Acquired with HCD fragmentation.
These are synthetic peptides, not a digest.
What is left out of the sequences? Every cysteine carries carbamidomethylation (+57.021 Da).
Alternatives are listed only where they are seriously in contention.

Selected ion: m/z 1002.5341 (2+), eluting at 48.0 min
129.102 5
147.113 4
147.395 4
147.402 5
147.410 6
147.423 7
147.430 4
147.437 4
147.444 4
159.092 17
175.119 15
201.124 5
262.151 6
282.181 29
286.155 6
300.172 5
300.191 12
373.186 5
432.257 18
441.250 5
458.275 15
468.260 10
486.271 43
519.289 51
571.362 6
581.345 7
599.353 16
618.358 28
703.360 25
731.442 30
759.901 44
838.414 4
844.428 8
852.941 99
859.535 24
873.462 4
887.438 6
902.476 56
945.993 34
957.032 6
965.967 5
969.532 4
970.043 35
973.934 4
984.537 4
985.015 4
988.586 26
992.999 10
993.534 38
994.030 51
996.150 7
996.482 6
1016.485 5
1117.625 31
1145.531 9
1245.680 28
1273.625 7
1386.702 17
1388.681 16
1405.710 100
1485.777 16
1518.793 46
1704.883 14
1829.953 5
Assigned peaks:
  175.119 y1+
  262.151 y2+
  432.257 y4+
  519.289 y5+
  618.358 y6+
  731.442 y7+
  859.535 y8+
  988.586 y9+
  1117.625 y10+
  1245.680 y11+
  1405.710 y12+
  703.360 y12++
  1518.793 y13+
  759.901 y13++
  1704.883 y14+
  852.941 y14++
  902.476 y15++
  945.993 y16++
  201.124 b2+
  300.191 b3+
  486.271 b4+
  599.353 b5+
  887.438 b7+
  1016.485 b8+
  1145.531 b9+
  1273.625 b10+
  1386.702 b11+
  1485.777 b12+
  1829.953 b16+
  1388.681 y12-NH3+
  844.428 y14-NH3++
  282.181 b3-H2O+
  468.260 b4-H2O+
  581.345 b5-H2O+
  458.275 a4+
  571.362 a5+
  993.534 p-H2O++
  286.155 internal VW
  300.172 internal WI
  373.186 internal SVW
  159.092 W immonium
  994.030 p-H2O++ 13C
Plausible peptides:
  ISVWICQEEKLVSGLSR (prob. 0.99)
Backbone bonds with an ion: 15 of 16